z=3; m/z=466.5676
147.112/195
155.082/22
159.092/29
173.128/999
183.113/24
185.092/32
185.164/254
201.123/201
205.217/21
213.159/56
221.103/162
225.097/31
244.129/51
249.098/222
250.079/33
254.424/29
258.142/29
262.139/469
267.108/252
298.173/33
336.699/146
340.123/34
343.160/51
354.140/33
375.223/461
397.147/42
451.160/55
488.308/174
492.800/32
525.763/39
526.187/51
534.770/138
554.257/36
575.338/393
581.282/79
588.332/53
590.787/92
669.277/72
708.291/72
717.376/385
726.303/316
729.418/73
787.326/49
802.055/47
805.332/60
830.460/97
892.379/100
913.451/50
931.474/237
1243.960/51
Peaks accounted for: y1 +K = 147.112, y2 +D = 262.139, y3 +L = 375.223, y4 +I = 488.308, y5 +S = 575.338, y6(2+) +P = 336.699, y7 +G = 729.418, y9 +SD = 931.474, y10(2+) +H = 534.770, b2 +SL = 201.123, b5 +EHS = 554.257, b6 +D = 669.277, b7 +G = 726.303, y2-18 = 244.129, y10-18(2+) = 525.763, b2-18 = 183.113, b7-18 = 708.291, b9-18 = 892.379, a2 = 173.128, int(GP) = 155.082, int(PS) = 185.092, int(HS) = 225.097, int(EH-18) = 249.098, int(EH) = 267.108, int(PSI) = 298.173, int(HSD) = 340.123, int(EHS) = 354.140, int(HSDG) = 397.147
Top hit: SLEHSDGPSILDK (near certain)
Modified residues: none
Chemical formula: C59H96N16O23
Calculated mass: 1396.6834 Da
Precursor error: -1.8 ppm
Explained intensity: 73%
Order taken from the database: S1-L2

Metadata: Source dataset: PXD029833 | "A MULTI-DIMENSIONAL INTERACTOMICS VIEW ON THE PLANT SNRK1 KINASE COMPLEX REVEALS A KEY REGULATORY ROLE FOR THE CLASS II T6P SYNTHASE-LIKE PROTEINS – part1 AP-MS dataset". Sample organism: Arabidopsis thaliana. GSrhino tag affinity purification on IgG magnetic beads from total protein extracts (some with DSP cross-linking or digitonin, or TAP), on-bead or in-solution Trypsin/Lys-C digestion, label-free LC-MS/MS on LTQ Orbitrap Velos or Q Exactive. Proteolysis was carried out with trypsin.